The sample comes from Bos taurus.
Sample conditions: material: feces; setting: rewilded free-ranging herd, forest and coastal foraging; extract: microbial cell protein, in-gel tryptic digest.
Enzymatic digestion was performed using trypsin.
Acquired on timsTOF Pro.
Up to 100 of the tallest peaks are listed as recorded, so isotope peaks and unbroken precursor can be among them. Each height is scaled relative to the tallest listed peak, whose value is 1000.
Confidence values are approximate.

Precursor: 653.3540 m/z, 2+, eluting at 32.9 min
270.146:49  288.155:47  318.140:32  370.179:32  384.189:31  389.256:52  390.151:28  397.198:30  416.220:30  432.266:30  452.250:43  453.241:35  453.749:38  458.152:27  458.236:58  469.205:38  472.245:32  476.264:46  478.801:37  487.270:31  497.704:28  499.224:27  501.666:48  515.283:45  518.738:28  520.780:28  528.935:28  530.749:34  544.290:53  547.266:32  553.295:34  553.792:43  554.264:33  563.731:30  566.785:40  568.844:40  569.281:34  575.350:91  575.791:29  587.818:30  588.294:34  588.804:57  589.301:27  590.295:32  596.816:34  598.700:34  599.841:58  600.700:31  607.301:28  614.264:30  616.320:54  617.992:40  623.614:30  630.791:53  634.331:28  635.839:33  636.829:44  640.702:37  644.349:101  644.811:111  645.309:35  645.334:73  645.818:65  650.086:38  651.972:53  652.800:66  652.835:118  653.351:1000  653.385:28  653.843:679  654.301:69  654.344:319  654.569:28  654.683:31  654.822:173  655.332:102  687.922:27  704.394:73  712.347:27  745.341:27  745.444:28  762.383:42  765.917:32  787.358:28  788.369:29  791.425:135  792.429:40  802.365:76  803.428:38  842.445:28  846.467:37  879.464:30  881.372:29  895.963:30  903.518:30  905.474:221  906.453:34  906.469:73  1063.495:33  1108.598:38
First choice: LSSLNSEVSTIR
Confidence in the match: 0.99
Modified residues: none; Formula: C54H96N16O21; Mass error: -0.1 ppm; Matched intensity: 33%; Backbone bonds with an ion: 8 of 11; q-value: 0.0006; Protein: Adhesion G protein-coupled receptor E3 (ADGRE3, G5E538); Residues: 531-542; Organism: Bos taurus
Peak identities:
- 270.146: b3-H2O
- 288.155: b3
- 389.256: y3
- 453.241: y8^2
- 515.283: b5
- 544.290: y10-H2O^2
- 553.295: y10^2
- 553.792: y10^2+i
- 575.350: y5
- 588.294: y11-NH3^2
- 596.816: y11^2
- 644.349: precursor-H2O^2
- 653.351: precursor^2
- 704.394: y6
- 791.425: y7
- 792.429: y7+i
- 905.474: y8
- 906.469: y8+i